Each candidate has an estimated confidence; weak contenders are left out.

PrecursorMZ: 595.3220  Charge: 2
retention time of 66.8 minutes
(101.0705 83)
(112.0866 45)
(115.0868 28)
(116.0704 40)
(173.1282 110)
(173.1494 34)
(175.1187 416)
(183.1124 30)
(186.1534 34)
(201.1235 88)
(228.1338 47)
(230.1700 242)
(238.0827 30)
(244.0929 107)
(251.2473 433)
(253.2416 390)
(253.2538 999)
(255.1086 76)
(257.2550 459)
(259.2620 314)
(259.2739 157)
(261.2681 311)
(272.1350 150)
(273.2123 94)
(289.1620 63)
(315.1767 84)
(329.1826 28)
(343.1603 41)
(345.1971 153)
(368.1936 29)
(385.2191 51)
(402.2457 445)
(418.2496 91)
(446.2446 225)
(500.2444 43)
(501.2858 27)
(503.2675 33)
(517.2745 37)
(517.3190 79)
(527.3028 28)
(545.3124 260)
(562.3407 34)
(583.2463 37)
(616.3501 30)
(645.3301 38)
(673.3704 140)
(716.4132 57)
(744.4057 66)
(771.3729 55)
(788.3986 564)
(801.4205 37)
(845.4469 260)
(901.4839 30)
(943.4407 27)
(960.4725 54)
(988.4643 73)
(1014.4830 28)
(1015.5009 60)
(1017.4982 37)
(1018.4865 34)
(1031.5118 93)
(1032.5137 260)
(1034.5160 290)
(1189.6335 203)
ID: [TMT6plex]-DTVQDLNR [very high, 99%]
Formula: C46[13C]4H85N14[15N]O18; Precursor mass error: -0.6 ppm; Cleavages seen: 7 of 7; Protein match: DNA mismatch repair protein MSH2 (MGAL_10B085321, A0A8B6BLZ7); Position in protein: 233-240; Observed mass: 1188.629 Da; Residues the ladder does not order: none
Peaks accounted for:
| m/z | ion |
|---|---|
| 101.07 | imm. Q |
| 112.09 | imm. R-NH3 |
| 175.12 | y(1) |
| 230.17 | whole tag |
| 272.14 | y(2)-NH3 |
| 289.16 | y(2) |
| 329.18 | int. TVQ |
| 343.16 | int. VQD |
| 345.20 | b(1) |
| 385.22 | y(3)-NH3 |
| 402.25 | y(3) |
| 418.25 | a(2) |
| 446.24 | b(2) |
| 500.24 | y(4)-NH3 |
| 517.27 | y(4) |
| 517.32 | a(3) |
| 527.30 | b(3)-H2O |
| 545.31 | b(3) |
| 645.33 | y(5) |
| 673.37 | b(4) |
| 744.41 | y(6) |
| 771.37 | b(5)-NH3 |
| 788.40 | b(5) |
| 845.45 | y(7) |
| 901.48 | b(6) |
| 1189.63 | precursor |

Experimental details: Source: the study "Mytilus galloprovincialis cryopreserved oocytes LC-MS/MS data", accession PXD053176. The biological material was derived from Mytilus galloprovincialis. The sample: material: oocytes; multiplexed conditions: seawater control, DMSO 1.5 M, ethylene glycol 1.5 M, each cryoprotectant with flash freezing or monitored slow freezing; fraction: 1. Protein cleavage by trypsin. What were the spectra measured on? LTQ Orbitrap Elite.